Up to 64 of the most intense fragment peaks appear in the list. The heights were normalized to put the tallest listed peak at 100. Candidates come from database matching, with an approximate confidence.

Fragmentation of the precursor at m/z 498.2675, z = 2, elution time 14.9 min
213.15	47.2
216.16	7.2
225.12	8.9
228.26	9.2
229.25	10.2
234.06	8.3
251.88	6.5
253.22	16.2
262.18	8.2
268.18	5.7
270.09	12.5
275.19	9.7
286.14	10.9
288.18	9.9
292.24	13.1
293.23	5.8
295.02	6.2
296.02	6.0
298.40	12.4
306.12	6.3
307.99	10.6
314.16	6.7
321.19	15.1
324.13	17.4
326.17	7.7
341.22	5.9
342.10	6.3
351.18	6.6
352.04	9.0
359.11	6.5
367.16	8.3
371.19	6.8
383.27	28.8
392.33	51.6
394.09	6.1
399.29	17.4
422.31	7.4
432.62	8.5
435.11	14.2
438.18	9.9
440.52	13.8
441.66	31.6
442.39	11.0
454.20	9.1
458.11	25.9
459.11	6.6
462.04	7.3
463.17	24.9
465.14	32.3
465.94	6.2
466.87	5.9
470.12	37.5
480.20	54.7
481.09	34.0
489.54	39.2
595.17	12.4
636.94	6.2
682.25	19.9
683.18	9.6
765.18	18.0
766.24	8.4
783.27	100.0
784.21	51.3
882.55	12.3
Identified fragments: 234.06 (y2 +SK), 321.19 (y3 +S), 458.11 (y4 +H), 595.17 (y5 +H), 682.25 (y6 +S), 783.27 (y7 +T), 392.33 (y7++), 441.66 (y8++ +V), 213.15 (b2 +LV), 314.16 (b3 +T), 286.14 (a3), 489.54 (parent-H2O++), 459.11 (y4 M+1), 683.18 (y6 M+1), 784.21 (y7 M+1)
Call: LVTSHHSSK
Confidence in the match: confident, 99%
Monoisotopic mass: 994.5196 Da; Precursor mass error: +0.9 ppm; Intensity explained: 42%; Cleavages seen: 7 of 8; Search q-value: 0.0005; Protein's organism: Bacillus subtilis; Measured neutral mass: 994.520 Da; Order taken from the database: S8-K9

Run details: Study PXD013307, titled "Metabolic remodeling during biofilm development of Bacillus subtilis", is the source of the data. Origin (species): Bacillus subtilis subsp. subtilis NCIB 3610 = ATCC 6051 = DSM 10. Experimental condition: strain: NCIB 3610; material: pellicle biofilm cells; time: 32 h. Proteolytic enzyme: trypsin. Fragmented using HCD. Low-resolution MS/MS; allow 0.5 m/z on fragment masses.